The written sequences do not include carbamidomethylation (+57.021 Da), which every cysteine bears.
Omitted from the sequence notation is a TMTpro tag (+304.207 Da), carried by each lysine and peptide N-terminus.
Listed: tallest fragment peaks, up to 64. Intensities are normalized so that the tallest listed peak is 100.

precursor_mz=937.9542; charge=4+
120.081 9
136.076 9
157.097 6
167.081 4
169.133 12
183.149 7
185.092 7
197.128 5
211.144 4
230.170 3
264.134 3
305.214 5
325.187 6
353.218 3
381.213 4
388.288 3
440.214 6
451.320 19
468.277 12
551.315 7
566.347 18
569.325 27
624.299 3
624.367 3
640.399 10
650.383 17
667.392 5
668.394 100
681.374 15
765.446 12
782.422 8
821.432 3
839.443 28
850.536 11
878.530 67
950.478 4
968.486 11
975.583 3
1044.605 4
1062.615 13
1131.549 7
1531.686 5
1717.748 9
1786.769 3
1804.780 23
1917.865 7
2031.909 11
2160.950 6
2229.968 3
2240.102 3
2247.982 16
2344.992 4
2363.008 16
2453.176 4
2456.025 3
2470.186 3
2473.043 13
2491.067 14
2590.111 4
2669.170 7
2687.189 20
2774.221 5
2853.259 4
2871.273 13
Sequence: YTVPLPSPVQDSENLSGESGSFYEGTDDK with a sodium ion in place of a proton (+21.982 Da) (unlocalised)
Estimated confidence: highly likely, 90%
Taxon: Rattus norvegicus; Precursor neutral mass: 3747.788 Da
Matched peaks: {"451.320": "y1", "566.347": "y2", "681.374": "y3", "782.422": "y4", "839.443": "y5", "968.486": "y6", "1131.549": "y7", "1717.748": "y13", "1804.780": "y14", "1917.865": "y15", "2031.909": "y16", "2160.950": "y17", "2247.982": "y18", "2363.008": "y19", "2491.067": "y20", "2687.189": "y22", "2774.221": "y23", "2871.273": "y24", "468.277": "b1", "569.325": "b2", "668.394": "b3", "765.446": "b4", "878.530": "b5", "975.583": "b6", "1062.615": "b7", "2240.102": "b18", "821.432": "y5-H2O", "950.478": "y6-H2O", "1786.769": "y14-H2O", "2229.968": "y18-H2O", "2344.992": "y19-H2O", "2473.043": "y20-H2O", "2669.170": "y22-H2O", "2853.259": "y24-H2O", "551.315": "b2-H2O", "650.383": "b3-H2O", "1044.605": "b7-H2O", "2453.176": "b21-H2O", "640.399": "a3", "850.536": "a5", "157.097": "int(PS-CO)", "167.081": "int(PS-H2O)", "169.133": "int(VP-CO)", "183.149": "int(PL-CO)", "185.092": "int(PS)", "197.128": "int(VP)", "211.144": "int(PL)", "325.187": "int(PVQ)", "381.213": "int(PSPV)", "440.214": "int(PVQD)", "624.299": "int(PSPVQD)", "120.081": "Imm-F", "136.076": "Imm-Y", "305.214": "tag ion"}

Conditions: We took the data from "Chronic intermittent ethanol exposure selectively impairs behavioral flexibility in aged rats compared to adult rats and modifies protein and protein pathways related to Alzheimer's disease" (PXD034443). Sample: Rattus norvegicus. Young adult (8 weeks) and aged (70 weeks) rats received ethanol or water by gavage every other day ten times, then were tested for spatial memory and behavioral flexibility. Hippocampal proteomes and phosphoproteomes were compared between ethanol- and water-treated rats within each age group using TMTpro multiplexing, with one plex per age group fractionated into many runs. Protease: trypsin. Mass spectrometer used: Q Exactive HF.